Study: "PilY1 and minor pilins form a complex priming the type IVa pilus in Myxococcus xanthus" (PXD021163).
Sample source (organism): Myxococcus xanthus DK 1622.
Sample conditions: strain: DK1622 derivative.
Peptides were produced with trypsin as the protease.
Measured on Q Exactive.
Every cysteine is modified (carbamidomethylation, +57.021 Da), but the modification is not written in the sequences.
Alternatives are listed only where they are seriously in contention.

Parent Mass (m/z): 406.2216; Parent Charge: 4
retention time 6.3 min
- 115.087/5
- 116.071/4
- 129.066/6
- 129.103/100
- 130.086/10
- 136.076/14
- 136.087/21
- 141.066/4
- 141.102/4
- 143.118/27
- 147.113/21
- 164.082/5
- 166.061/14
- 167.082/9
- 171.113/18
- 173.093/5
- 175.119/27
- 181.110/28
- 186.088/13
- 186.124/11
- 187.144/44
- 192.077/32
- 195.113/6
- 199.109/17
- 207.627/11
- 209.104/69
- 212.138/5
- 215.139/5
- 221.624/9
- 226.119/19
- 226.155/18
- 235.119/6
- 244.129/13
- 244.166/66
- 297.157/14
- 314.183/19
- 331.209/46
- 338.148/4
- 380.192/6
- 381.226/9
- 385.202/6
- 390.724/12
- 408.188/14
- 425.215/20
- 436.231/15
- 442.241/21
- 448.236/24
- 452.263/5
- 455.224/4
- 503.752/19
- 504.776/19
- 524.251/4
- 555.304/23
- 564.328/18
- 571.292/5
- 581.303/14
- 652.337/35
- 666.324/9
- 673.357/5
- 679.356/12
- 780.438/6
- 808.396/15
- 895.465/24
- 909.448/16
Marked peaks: 147.113 (y(1) +K), 244.166 (y(2) +P), 381.226 (y(3) +H), 452.263 (y(4) +A), 581.303 (y(5) +E), 652.337 (y(6) +A), 780.438 (y(7) +K), 390.724 (y(7)++), 895.465 (y(8) +D), 448.236 (y(8)++), 504.776 (y(9)++ +I), 555.304 (y(10)++ +T), 186.124 (b(2) +KG), 314.183 (b(3) +Q), 442.241 (b(4) +Q), 221.624 (b(4)++), 129.103 (y(1)-H2O), 130.086 (y(1)-NH3), 226.155 (y(2)-H2O), 297.157 (b(3)-NH3), 425.215 (b(4)-NH3), 338.148 (internal-EAH)
Peptide call: KGQQATIDKAEAHPK (near certain)
PTMs: none
Formula: C69H116N22O23
Monoisotopic mass: 1620.8584 Da
Precursor error: -0.7 ppm
Explained intensity: 44%
Backbone bonds with an ion: 13 of 14
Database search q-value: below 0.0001
Protein: PfaD family protein (MXAN_3934, Q1D5F9)
Residues: 384-398
Measured neutral mass: 1620.857 Da
Order not shown by the fragments: K1-G2